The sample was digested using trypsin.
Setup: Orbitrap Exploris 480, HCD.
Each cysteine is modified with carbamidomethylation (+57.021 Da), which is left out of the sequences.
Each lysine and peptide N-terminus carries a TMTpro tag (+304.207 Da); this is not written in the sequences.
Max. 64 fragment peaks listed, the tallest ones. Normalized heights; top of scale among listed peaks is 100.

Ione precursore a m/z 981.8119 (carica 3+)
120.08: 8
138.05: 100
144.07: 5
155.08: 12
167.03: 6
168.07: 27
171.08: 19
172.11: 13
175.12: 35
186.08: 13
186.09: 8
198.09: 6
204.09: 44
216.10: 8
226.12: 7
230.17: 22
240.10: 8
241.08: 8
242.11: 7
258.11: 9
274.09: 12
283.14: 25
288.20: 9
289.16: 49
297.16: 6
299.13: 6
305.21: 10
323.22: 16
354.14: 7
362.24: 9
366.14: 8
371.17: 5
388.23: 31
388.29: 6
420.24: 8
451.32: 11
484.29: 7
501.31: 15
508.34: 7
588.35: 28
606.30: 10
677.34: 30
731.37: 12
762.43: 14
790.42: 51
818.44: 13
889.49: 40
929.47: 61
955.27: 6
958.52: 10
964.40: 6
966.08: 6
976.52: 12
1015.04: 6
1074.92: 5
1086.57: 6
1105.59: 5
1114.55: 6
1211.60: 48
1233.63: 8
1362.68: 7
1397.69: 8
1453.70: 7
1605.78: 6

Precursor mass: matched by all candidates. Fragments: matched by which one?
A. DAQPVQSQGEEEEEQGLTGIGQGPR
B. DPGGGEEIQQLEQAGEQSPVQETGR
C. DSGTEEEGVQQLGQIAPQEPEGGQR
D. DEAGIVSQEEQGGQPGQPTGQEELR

Option D. b and y ions matched to peaks: 2 for A, 2 for B, 2 for C and 15 for D.

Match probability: 99%
Fragment assignments:
175.12 y1
240.10 int EAG-H2O
258.11 int EAG
283.14 int GQP
288.20 y2
305.21 intact tag
371.17 int QGGQ
420.24 b1
606.30 y11²⁺
677.34 b4
731.37 y6
762.43 a5
790.42 b5
889.49 b6
929.47 y8
958.52 b7-H2O
976.52 b7
1086.57 b8-H2O
1114.55 y10
1211.60 y11
1233.63 b9
1362.68 b10
1453.70 y14